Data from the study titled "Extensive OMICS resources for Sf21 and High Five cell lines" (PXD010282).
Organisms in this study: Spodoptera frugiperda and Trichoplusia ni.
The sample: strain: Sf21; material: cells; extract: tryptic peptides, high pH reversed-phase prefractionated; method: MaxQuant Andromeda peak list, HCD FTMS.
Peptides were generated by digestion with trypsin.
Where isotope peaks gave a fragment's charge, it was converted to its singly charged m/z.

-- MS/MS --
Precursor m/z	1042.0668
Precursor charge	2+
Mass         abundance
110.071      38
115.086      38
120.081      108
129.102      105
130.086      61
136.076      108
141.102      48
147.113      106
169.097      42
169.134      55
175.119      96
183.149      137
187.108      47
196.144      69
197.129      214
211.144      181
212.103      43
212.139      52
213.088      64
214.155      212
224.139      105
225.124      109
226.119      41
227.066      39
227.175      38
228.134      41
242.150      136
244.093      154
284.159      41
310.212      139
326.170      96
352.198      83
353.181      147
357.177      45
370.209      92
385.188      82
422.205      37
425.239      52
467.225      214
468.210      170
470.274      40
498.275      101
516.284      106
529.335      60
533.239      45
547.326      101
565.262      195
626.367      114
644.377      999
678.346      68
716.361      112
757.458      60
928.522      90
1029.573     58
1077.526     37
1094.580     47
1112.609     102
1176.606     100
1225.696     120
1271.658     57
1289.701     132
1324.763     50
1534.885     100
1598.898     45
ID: QLQDPLVIM[+15.9949]TGNLPPW[+3.9949]LK 85%
Formula: C95H155N23O27S | Calculated mass: 2082.1183 Da | Precursor error: +0.3 ppm | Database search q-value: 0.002 | Measured neutral mass: 2082.119 Da | Residues the ladder does not order: Q1-L2, P5-V7, G11-N12, P15-L17
Fragment ions: y1 147.11, y4 547.33, y5 644.38, y6 757.46, y8 928.52, y9 1029.57, y10 1176.61, y11 1289.70, y14 1598.90, b2 242.15, b3 370.21, y1-H2O 129.10, y1-NH3 130.09, y10-CH4SO 1112.61, y11-CH4SO 1225.70, y12-CH4SO 1324.76, b2-H2O 224.14, b2-NH3 225.12, b3-H2O 352.20, b3-NH3 353.18, b4-H2O 467.23, b4-NH3 468.21, b5-NH3 565.26, b6-NH3 678.35, a2 214.16, internal PL-CO 183.15, internal PL 211.14, internal DP 213.09, internal NL 228.13, internal QD 244.09, internal PLV 310.21, internal DPL 326.17, internal LQD 357.18, internal PPW[+3.9949] 385.19, internal DPLV 425.24, internal LPPW[+3.9949] 498.28